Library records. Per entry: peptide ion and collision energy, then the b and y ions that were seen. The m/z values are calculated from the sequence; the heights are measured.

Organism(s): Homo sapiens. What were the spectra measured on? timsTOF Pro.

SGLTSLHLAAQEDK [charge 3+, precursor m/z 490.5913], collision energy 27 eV
456.23 <70> [y8^2+] | 519.24 <38> [y4] | 556.29 <69> [y10^2+] | 590.28 <44> [y5] | 606.81 <5> [y11^2+] |
661.32 <68> [y6] | 662.33 <29> [b13^2+] | 663.36 <100> [y12^2+] | 691.87 <70> [y13^2+] | 696.37 <36> [b7] |
774.40 <23> [y7] | 911.46 <20> [y8] | 1111.57 <44> [y10] | 1212.62 <53> [y11]

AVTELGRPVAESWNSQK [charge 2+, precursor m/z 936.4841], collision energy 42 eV
476.25 <63> [y4] | 727.41 <48> [b7] | 923.53 <53> [b9] | 949.44 <19> [y8] | 994.57 <100> [b10] |
1123.61 <46> [b11] | 1510.76 <40> [b14]

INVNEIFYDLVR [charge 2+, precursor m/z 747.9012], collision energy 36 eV
228.13 <53> [b2] | 387.27 <69> [y3] | 441.25 <55> [b4] | 502.30 <74> [y4] | 665.36 <60> [y5] |
683.37 <88> [b6] | 812.43 <87> [y6] | 925.51 <37> [y7] | 1054.56 <100> [y8] | 1168.60 <50> [y9] |
1267.67 <65> [y10]

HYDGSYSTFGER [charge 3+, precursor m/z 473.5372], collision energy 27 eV
301.13 <35> [b2] | 304.16 <60> [y2] | 361.18 <57> [y3] | 416.16 <46> [b3] | 473.18 <56> [b4] |
508.25 <43> [y4] | 560.21 <100> [b5] | 609.30 <77> [y5] | 696.33 <69> [y6] | 723.27 <30> [b6] |
810.31 <46> [b7] | 911.35 <20> [b8]

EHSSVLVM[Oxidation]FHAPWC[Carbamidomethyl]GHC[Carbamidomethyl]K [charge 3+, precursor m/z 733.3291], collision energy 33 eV
267.11 <34> [b2] | 307.14 <65> [y2] | 354.14 <19> [b3] | 376.70 <100> [b7^2+] | 450.22 <11> [b8^2+] |
501.22 <7> [y4] | 540.24 <56> [b5] | 653.33 <46> [b6] | 661.25 <43> [y5] | 752.39 <58> [b7] |
773.33 <57> [y12^2+] | 829.87 <34> [y13^2+] | 879.41 <77> [y14^2+] | 922.92 <53> [y15^2+] | 966.44 <51> [y16^2+] |
1152.48 <22> [y9]

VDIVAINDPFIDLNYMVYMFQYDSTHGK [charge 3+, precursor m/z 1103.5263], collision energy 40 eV
427.26 <79> [b4] | 498.29 <61> [b5] | 611.38 <90> [b6] | 688.80 <100> [y11^2+] | 807.36 <60> [y7] |
840.45 <58> [b8] | 1235.07 <97> [y20^2+] | 1406.14 <56> [y23^2+] | 1441.66 <76> [y24^2+] | 1491.20 <65> [y25^2+]

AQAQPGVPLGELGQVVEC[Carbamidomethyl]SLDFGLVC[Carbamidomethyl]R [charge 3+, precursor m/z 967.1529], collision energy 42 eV
434.22 <87> [y3] | 604.32 <97> [y5] | 652.34 <99> [b7] | 751.39 <93> [y6] | 866.42 <100> [y7] |
1066.54 <69> [y9] | 1161.63 <95> [b12] | 1226.57 <54> [y10] | 1355.61 <56> [y11] | 1454.68 <72> [y12]

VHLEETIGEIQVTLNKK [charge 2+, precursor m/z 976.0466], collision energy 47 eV
275.21 <60> [y2] | 350.22 <87> [b3] | 389.25 <59> [y3] | 479.26 <42> [b4] | 603.38 <47> [y5] |
608.30 <64> [b5] | 709.35 <36> [b6] | 830.51 <37> [y7] | 879.46 <34> [b8] | 943.59 <53> [y8] |
1072.64 <41> [y9] | 1121.58 <31> [b10] | 1129.66 <100> [y10] | 1242.74 <52> [y11] | 1249.64 <38> [b11]